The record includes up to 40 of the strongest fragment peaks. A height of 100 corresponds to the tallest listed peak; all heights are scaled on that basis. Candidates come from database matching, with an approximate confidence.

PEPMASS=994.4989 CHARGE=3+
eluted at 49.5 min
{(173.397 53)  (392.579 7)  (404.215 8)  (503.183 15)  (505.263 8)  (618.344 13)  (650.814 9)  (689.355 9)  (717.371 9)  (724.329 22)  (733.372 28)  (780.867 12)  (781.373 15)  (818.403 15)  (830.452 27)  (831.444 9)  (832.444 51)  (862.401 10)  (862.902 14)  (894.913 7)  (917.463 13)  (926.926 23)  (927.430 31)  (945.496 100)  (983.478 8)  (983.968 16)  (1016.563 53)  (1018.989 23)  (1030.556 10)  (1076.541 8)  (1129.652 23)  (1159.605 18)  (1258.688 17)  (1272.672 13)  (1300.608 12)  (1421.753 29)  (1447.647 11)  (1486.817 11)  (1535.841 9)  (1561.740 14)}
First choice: RFEAGGVLDPEEM[Oxidation]IYELAIVDLTDAAK (0.99)
Theoretical neutral mass: 2980.4740 Da; Precursor error: +0.3 ppm; Explained intensity: 74%; Bonds covered: 15 of 26; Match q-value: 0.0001; Measured neutral mass: 2980.475 Da; Stretches of unproven order: R1-V7, P10-E12, D24-K27
Peak labels:
b9: 945.496
y10: 1016.563
y8: 832.444
b16^2+i: 927.430
y13: 1421.753
y7: 733.372
b8: 830.452
b16^2: 926.926
b18^2: 1018.989
y11: 1129.652
b13^2: 724.329
y12: 1258.688
internal PEEM[Oxidation]: 503.183
b14^2+i: 781.373
b15^2+i: 862.902
y6: 618.344
b14^2: 780.867
b12: 1300.608
b13: 1447.647
b15^2: 862.401
b7: 717.371
b12^2: 650.814
b17^2: 983.478
y19^2: 1076.541
y5: 505.263
y4: 404.215

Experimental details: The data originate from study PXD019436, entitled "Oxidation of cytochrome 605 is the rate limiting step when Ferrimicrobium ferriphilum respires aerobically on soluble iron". The biological source of the sample is Ferrimicrobium acidiphilum DSM 19497. Sample conditions: run type: fraction series; strain: DSM 19497; material: cells; fraction: basic reverse phase fraction 10. The proteins were cleaved with trypsin. Instrument: Orbitrap Fusion; fragmentation: HCD.